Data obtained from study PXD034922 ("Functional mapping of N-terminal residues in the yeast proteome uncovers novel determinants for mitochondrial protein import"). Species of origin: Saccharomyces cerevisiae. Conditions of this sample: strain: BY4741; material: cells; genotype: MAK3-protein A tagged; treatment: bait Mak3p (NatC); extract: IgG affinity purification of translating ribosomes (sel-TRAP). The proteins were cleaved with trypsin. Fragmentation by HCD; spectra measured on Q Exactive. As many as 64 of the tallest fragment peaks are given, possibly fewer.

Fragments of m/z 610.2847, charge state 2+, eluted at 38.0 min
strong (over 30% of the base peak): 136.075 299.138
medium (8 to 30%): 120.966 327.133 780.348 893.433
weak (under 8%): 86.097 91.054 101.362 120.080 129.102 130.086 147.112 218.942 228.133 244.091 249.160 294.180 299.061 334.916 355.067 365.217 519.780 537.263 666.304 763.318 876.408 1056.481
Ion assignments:
y1 +K 147.112
y2 +F 294.180
y3 +A 365.217
y5 +GD 537.263
y6 +E 666.304
y7 +N 780.348
y8 +L 893.433
b2 +YY 327.133
y1-18 129.102
y1-17 130.086
y7-17 763.318
y8-17 876.408
a2 299.138
LN internal 228.133
NE internal 244.091
imm. L/I 86.097
imm. F 120.080
imm. Y 136.075
Sequence: YYLNEGDAFK
ID confidence: confident
Chemical formula: C57H78N12O18 | Monoisotopic mass: 1218.5557 Da | Precursor mass error: -0.7 ppm | Matched intensity: 86% | Backbone bonds with an ion: 7 of 9 | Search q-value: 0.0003 | Measured neutral mass: 1218.555 Da | Order not fixed by the main ion series: G6-D7